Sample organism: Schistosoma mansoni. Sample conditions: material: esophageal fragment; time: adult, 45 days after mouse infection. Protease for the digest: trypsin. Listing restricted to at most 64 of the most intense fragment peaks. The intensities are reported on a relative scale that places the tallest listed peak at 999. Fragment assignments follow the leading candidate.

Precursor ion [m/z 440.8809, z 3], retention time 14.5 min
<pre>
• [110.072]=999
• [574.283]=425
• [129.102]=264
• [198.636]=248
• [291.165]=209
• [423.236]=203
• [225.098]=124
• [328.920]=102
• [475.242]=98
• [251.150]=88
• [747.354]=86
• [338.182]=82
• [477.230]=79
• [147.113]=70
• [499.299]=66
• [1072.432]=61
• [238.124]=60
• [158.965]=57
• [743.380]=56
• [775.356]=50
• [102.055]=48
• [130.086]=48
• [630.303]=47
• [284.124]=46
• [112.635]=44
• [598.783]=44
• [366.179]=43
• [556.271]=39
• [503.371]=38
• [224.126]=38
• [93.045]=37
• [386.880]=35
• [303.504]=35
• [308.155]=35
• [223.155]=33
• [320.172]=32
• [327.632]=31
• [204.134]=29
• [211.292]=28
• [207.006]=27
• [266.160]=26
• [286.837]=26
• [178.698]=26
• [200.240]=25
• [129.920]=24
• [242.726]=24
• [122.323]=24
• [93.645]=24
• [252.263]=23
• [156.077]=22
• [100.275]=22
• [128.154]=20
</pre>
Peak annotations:
110.07 Imm-H
574.28 y_6
129.10 y_1-H2O
291.17 y_3
225.10 b_2
475.24 b_4
251.15 IH internal
747.35 b_7
338.18 b_3
477.23 y_5
147.11 y_1
238.12 b_4++
775.36 y_8
102.06 Imm-E
130.09 y_1-NH3
284.12 PGE internal
556.27 y_6-H2O
308.16 b_6-H2O++
223.16 IH-CO internal
320.17 b_3-H2O
204.13 y_2
Putative peptide: HSIHASNPGESGK
Certainty: near certain, 99%
Runners-up: none found
Modified residues: none
Monoisotopic mass: 1319.6218 Da
Share of listed intensity explained: 66%
Source protein: Putative cationic amino acid transporter (G4VCI8)
Position in protein: 599-611
Organism: Schistosoma mansoni
Neutral mass: 1319.621 Da